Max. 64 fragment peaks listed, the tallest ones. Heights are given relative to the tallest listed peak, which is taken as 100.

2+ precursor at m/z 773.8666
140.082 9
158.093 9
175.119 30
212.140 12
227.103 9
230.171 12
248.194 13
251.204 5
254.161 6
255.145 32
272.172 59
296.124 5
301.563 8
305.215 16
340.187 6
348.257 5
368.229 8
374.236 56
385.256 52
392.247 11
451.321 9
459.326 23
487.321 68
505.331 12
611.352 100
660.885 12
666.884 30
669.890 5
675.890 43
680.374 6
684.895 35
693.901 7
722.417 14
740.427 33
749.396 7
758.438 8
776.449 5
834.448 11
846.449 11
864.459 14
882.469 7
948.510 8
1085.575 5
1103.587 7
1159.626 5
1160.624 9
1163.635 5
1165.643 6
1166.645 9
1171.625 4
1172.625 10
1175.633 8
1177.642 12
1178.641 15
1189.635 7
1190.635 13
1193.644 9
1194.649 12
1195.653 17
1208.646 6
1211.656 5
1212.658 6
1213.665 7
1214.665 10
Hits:
- [TMTpro]-S[Phospho]LPSS[Phospho]PELPR - 0.60
- [TMTpro]-SLPS[Phospho]S[Phospho]PELPR - 0.35
Peak annotations (best match):
140.082 9 ?
158.093 9 y1-NH3
175.119 30 y1
212.140 12 ?
227.103 9 ?
230.171 12 ?
248.194 13 ?
251.204 5 ?
254.161 6 y2-H2O
255.145 32 y2-NH3
272.172 59 y2
296.124 5 ?
301.563 8 ?
305.215 16 tag ion
340.187 6 PEL internal
348.257 5 ?
368.229 8 y3-NH3
374.236 56 ?
385.256 52 y3
392.247 11 ?
451.321 9 ?
459.326 23 ?
487.321 68 b2-H3PO4
505.331 12 ?
611.352 100 y5
660.885 12 ?
666.884 30 ?
669.890 5 ?
675.890 43 ?
680.374 6 y6-H3PO4
684.895 35 ?
693.901 7 ?
722.417 14 ?
740.427 33 ?
749.396 7 ?
758.438 8 ?
776.449 5 ?
834.448 11 ?
846.449 11 ?
864.459 14 y8-H3PO4
882.469 7 ?
948.510 8 ?
1085.575 5 ?
1103.587 7 ?
1159.626 5 ?
1160.624 9 ?
1163.635 5 ?
1165.643 6 ?
1166.645 9 ?
1171.625 4 ?
1172.625 10 ?
1175.633 8 ?
1177.642 12 ?
1178.641 15 ?
1189.635 7 ?
1190.635 13 ?
1193.644 9 ?
1194.649 12 ?
1195.653 17 ?
1208.646 6 ?
1211.656 5 ?
1212.658 6 ?
1213.665 7 ?
1214.665 10 ?

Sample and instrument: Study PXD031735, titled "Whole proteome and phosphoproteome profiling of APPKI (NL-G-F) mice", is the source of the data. Organism(s): Mus musculus. Conditions of this sample: material: brain. Protease for the digest: trypsin. Acquisition: HCD on Q Exactive HF.